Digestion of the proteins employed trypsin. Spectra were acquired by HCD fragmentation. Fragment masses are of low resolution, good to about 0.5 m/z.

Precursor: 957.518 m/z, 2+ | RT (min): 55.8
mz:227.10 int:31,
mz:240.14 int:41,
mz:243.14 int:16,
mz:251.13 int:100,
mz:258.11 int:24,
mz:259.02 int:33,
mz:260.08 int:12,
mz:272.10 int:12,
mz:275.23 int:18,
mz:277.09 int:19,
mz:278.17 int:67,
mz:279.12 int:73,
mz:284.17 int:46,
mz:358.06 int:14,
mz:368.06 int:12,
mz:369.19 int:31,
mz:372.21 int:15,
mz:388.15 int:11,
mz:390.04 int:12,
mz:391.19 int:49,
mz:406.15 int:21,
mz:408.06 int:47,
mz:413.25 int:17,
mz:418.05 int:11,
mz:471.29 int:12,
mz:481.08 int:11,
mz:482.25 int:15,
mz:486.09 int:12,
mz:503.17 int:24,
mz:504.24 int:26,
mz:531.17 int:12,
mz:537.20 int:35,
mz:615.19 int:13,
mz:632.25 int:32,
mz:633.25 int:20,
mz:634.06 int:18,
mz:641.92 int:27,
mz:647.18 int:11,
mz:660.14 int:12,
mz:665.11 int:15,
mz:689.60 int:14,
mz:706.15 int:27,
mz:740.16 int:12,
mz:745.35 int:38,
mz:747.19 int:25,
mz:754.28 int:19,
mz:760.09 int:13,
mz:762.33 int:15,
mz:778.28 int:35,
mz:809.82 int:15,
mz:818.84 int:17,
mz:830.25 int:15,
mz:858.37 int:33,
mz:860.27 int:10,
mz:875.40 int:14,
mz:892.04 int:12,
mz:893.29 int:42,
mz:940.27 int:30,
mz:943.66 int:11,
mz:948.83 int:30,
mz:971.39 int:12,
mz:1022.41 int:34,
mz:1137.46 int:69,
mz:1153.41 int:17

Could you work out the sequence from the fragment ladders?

In neutral form, the 2+ precursor at m/z 957.518 has a mass of 1913.021 Da.

y ions in order from the C-terminus, measured from water plus a proton (19.018):
y2 275.23: +256.21 = tentatively K/Q + K/Q
y3 388.15: +112.92 = L/I
y4 503.17: +115.02 = D
y5 632.25: +129.08 = E
y6 745.35: +113.10 = L/I
y7 858.37: +113.02 = L/I
y8 971.39: +113.02 = L/I
Last y -> MH+ (whole peptide): 942.64 = an unread stretch

Stepping through the b ions from the N-terminus, beginning from a proton (1.007):
b2 227.10: +226.09 = a mass that would fit E + P, or L/I + L/I
b3 284.17: +57.07 = G

b 284.17 plus y 971.39 differs from the neutral mass plus two protons by 659.48 = an unread stretch

Result: {226.09}G{659.48}LLLEDL{256.21}, incomplete where a mass is shown. L = Leu or Ile.

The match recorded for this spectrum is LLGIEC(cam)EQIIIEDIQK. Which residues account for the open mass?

- LL: calculated 226.168, observed 226.09
- IEC(cam)EQ: calculated 659.258, observed 659.48
- QK: calculated 256.154, observed 256.21
The whole peptide comes to 1913.018 Da, against 1913.021 measured.

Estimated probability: 0.99
Annotation:
227.10: b2
258.11: y2-NH3
275.23: y2
284.17: b3
369.19: a4
388.15: y3
503.17: y4
615.19: y5-NH3
632.25: y5
745.35: y6
858.37: y7
948.83: precursor-H2O^2
971.39: y8